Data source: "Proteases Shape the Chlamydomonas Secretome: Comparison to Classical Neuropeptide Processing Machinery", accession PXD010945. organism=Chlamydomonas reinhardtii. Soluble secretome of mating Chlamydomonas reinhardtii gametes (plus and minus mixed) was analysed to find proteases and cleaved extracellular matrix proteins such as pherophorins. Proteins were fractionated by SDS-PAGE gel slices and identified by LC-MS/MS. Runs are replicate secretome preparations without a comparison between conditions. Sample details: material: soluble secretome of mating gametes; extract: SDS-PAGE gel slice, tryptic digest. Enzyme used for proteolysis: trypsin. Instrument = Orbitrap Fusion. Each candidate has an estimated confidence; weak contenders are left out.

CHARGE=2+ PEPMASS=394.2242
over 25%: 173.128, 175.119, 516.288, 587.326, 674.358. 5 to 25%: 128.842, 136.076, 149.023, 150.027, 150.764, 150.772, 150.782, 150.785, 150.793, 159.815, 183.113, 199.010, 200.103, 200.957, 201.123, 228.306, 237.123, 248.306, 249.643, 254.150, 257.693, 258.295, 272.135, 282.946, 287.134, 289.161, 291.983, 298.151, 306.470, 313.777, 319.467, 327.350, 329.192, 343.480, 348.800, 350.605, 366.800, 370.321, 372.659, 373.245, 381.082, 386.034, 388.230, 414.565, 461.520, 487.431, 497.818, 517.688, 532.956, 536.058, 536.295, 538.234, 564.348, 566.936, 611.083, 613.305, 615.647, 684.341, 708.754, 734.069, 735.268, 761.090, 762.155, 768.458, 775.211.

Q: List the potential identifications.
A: LSAQVNR (prob. 99%)

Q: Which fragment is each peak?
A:
- 173.128: a(2)
- 175.119: y(1)
- 183.113: b(2)-H2O
- 200.103: int. AQ
- 201.123: b(2)
- 254.150: b(3)-H2O
- 272.135: y(2)-NH3
- 287.134: int. SAQ
- 289.161: y(2)
- 388.230: y(3)
- 516.288: y(4)
- 587.326: y(5)
- 674.358: y(6)

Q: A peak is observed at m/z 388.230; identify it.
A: The ion y(3) accounts for m/z 388.230: the last 3 residues (VNR), charge 1+.

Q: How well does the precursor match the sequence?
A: Expected m/z 394.2247; deviation -1.2 ppm.

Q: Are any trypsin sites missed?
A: Missed sites: 0.

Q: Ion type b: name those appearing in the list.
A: b2.